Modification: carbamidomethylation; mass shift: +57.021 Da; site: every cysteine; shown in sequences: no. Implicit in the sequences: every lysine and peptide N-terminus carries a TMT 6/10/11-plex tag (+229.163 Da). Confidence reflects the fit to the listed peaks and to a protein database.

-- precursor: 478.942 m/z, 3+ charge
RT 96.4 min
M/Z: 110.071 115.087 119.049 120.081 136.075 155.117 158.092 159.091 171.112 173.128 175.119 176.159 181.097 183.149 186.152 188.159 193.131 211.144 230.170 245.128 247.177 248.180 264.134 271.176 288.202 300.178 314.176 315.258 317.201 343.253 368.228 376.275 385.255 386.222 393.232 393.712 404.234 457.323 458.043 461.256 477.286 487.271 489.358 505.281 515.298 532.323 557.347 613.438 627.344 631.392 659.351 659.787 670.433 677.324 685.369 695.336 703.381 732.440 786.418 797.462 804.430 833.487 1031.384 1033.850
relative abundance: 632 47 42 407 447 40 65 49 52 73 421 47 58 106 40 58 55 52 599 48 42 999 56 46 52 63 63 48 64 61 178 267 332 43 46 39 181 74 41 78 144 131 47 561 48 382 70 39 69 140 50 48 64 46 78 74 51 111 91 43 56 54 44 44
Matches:
1. SSTPTTVFPIR: secure
Theoretical neutral mass: 1433.8081 Da
Share of listed intensity explained: 52%
Bond coverage: 10 of 10
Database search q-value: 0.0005
Assigned peaks:
175.119  y1+
288.202  y2+
385.255  y3+
193.131  y3++
532.323  y4+
631.392  y5+
732.440  y6+
833.487  y7+
317.201  b1+
404.234  b2+
505.281  b3+
703.381  b5+
804.430  b6+
158.092  y1-NH3+
271.176  y2-NH3+
368.228  y3-NH3+
515.298  y4-NH3+
386.222  b2-H2O+
487.271  b3-H2O+
685.369  b5-H2O+
786.418  b6-H2O+
477.286  a3+
183.149  int. PI-CO
211.144  int. PI
245.128  int. FP
120.081  immonium F
230.170  tag ion

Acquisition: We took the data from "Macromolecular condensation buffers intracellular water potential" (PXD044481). The specimen is from Mus musculus. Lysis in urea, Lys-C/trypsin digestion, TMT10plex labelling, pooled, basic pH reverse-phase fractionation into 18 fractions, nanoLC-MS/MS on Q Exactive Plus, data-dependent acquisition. Conditions of this sample: material: primary lung fibroblasts; tmt channels: control, hypoosmotic, hyperosmotic, low temperature, high temperature (duplicates) mixed in one run. The peptides result from digestion with trypsin. Fragment ions were generated by HCD.